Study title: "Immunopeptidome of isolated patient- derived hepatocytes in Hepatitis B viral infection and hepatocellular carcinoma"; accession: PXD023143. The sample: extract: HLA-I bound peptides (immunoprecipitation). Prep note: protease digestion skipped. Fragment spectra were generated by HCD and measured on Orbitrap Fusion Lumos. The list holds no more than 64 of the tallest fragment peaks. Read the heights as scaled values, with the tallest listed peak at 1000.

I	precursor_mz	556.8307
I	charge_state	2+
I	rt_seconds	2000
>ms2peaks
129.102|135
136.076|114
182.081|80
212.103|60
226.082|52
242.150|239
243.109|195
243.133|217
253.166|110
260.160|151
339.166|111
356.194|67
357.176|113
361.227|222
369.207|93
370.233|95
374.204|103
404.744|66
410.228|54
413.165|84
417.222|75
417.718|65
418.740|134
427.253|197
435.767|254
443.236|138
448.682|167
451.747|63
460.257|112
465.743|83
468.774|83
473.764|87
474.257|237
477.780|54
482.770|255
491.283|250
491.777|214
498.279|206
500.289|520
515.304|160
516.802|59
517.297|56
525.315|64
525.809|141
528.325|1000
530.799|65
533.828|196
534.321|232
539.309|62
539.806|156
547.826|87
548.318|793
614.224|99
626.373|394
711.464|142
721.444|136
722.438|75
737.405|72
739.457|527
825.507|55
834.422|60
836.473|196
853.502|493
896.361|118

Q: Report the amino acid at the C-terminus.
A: L/I, leucine or isoleucine.

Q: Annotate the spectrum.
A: y2 +QL at 260.160, y3 +N at 374.204, y8^2 at 500.289, b4 at 498.279, b5 +K at 626.373, b6 +L at 739.457, b6^2 at 370.233, b7 +N at 853.502, b7^2 at 427.253, b8^2 +Q at 491.283, y2-H2O at 242.150, y2-NH3 at 243.133, y3-H2O at 356.194, y3-NH3 at 357.176, y8-NH3^2 at 491.777, b2-NH3 at 253.166, b6-H2O at 721.444, b6-NH3 at 722.438, b6-H2O^2 at 361.227, b7-NH3 at 836.473, b7-NH3^2 at 418.740, b8-NH3^2 at 482.770, a6 at 711.464, a7 at 825.507, precursor-H2O^2 at 547.826, precursor-NH3^2 at 548.318, internal-NQ at 243.109

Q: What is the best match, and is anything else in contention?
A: LRNNKLNQL
Confidence: near certain, 99%

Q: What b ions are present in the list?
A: b4, b5, b6, b7 and b8.

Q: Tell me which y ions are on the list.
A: y2, y3 and y8.

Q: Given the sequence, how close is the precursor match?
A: That is an error of +0.6 ppm, since the calculated m/z is 556.8304.

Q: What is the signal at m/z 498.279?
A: That peak, m/z 498.279, is b4: the first 4 residues (LRNN), charge 1+.